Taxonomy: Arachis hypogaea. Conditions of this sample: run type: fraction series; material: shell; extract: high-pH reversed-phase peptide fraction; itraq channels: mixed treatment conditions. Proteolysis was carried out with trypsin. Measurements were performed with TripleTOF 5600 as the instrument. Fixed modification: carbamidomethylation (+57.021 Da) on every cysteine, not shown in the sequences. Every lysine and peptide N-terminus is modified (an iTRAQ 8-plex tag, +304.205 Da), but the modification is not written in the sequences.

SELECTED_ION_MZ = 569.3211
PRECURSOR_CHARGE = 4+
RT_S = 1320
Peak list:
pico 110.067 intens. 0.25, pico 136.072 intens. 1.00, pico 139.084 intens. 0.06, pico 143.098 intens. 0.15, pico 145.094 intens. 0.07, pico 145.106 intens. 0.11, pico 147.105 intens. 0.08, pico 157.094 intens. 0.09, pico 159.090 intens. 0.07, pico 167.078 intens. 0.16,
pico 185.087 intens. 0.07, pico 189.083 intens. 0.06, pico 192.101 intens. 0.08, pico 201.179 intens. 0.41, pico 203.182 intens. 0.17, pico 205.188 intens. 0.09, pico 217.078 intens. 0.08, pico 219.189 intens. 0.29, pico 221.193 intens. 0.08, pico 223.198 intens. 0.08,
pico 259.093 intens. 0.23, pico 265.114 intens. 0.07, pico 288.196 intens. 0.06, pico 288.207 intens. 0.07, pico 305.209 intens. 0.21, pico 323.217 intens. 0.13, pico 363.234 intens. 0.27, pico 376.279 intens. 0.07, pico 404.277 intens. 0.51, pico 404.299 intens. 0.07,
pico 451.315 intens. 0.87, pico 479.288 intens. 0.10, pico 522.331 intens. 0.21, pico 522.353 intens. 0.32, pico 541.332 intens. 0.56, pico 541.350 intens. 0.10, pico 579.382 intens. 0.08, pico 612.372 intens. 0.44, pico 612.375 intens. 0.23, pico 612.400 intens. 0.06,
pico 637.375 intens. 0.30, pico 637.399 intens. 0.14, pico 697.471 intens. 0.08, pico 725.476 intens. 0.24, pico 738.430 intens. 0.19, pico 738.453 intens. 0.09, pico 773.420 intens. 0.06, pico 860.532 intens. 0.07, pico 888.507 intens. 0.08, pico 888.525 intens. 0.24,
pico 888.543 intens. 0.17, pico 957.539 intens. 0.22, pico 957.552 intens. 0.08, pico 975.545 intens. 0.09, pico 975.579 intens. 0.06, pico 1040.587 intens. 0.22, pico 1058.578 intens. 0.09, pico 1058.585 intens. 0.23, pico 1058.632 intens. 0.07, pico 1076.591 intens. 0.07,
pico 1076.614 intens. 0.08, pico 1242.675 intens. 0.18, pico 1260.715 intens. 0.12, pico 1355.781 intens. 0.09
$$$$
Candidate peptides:
1. VHALYSTPSIYTDAK (confidence 0.99)
Mass error: +1.6 ppm | Intensity explained: 41% | Cleavages seen: 11 of 14 | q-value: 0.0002 | Observed mass: 2273.255 Da | Order taken from the database: P8-Y11
Peaks accounted for: b4(2+) at 363.23, a1 at 376.28, b1 at 404.28, y1 at 451.32, y2 at 522.35, b2 at 541.33, b3 at 612.38, y3 at 637.38, b4 at 725.48, y4 at 738.43, a5 at 860.53, b5 at 888.53, b6-18 at 957.55, b6 at 975.55, b7-18 at 1058.59, b7 at 1076.61, b9-18 at 1242.68, b10-18 at 1355.78